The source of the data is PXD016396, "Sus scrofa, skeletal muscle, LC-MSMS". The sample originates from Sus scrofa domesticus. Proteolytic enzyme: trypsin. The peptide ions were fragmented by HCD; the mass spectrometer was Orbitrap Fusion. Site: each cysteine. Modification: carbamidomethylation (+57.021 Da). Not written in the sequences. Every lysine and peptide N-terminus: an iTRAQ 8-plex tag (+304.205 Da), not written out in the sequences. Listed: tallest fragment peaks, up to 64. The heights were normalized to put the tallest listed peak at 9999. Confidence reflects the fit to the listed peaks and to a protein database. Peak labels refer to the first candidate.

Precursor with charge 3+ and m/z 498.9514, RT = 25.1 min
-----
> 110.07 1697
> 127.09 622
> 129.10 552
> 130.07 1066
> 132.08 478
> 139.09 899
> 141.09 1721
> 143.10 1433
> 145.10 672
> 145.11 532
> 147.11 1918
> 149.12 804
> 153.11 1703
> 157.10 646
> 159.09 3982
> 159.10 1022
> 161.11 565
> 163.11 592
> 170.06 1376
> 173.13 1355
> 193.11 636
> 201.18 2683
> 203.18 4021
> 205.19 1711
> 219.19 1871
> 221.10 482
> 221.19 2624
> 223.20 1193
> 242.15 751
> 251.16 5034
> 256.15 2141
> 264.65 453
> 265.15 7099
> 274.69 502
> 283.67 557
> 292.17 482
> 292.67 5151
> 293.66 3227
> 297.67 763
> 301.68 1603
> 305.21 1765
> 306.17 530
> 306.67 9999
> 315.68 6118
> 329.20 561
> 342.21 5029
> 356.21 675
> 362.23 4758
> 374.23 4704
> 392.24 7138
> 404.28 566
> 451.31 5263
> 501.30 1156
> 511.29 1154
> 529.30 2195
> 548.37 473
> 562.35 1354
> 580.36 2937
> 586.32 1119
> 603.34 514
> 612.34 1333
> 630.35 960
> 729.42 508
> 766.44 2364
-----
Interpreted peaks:
451.31: y1 +K
580.36: y2 +E
766.44: y3 +W
392.24: b1 +S
529.30: b2 +H
265.15: b2++
630.35: b3 +T
315.68: b3++
729.42: b4 +V
562.35: y2-H2O
511.29: b2-H2O
256.15: b2-H2O++
612.34: b3-H2O
306.67: b3-H2O++
356.21: b4-H2O++
501.30: a2
110.07: H immonium
159.09: W immonium
Putative peptide: SHTVWEK
Posterior probability: 99%
Also possible: none found
Monoisotopic mass: 1493.8452 Da; Precursor mass error: -8.6 ppm; Share of listed intensity explained: 45%; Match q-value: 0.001; Neutral mass: 1493.832 Da